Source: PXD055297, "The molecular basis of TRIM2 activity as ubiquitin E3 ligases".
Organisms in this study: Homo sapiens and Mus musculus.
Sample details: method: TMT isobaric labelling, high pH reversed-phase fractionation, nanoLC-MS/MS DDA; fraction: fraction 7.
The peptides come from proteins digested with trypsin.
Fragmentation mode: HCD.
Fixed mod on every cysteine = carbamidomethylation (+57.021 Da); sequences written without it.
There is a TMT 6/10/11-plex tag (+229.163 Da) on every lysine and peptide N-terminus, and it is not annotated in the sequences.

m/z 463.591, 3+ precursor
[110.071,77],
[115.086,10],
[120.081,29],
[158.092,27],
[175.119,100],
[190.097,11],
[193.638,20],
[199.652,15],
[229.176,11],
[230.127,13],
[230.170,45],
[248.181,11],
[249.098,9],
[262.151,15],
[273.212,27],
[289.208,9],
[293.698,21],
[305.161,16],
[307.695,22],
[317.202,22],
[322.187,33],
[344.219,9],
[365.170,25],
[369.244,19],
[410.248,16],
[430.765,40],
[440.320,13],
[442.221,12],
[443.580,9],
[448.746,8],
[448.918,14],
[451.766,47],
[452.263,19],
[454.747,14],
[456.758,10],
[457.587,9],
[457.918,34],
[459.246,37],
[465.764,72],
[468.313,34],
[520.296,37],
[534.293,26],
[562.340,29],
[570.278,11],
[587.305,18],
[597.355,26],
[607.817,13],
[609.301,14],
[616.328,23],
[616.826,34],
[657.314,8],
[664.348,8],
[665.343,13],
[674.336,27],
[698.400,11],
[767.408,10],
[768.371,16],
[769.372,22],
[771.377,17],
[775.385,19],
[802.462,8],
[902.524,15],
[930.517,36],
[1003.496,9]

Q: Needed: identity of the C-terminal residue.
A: That is arginine (R).

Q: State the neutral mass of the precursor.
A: Taking the proton mass 1.00728 off the m/z and then multiplying by 3 gives 1387.751 Da.

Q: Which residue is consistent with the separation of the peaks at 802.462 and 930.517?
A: Taking the difference yields 128.055, in agreement with glutamine (Q), residue mass 128.059.

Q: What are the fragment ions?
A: y1 +R at 175.12; y2 +F at 322.19; y3 +H at 459.25; y3^2+ at 230.13; y4 +Q at 587.31; y5 +S at 674.34; y6 +T at 775.39; y8 +VE at 1003.50; b1^2+ +R at 193.64; b3^2+ +VE at 307.70; b5 +TS at 802.46; b6 +Q at 930.52; b6^2+ at 465.76; b7^2+ +H at 534.29; y1-NH3 at 158.09; y2-NH3 at 305.16; y3-NH3 at 442.22; y4-NH3 at 570.28; y5-NH3 at 657.31; b2-NH3 at 468.31; b3-NH3 at 597.36; b4-NH3 at 698.40; b6-H2O^2+ at 456.76; a6 at 902.52; precursor-H2O^3+ at 457.59; precursor-NH3^3+ at 457.92; imm. H at 110.07; imm. F at 120.08; whole tag at 230.17

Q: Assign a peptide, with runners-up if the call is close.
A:
- RVETSQHFR (confidence 0.99)

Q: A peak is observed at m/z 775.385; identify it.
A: m/z 775.385, ion y6, the last 6 residues (TSQHFR), charge 1+.

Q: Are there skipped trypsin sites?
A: 1 (after R1).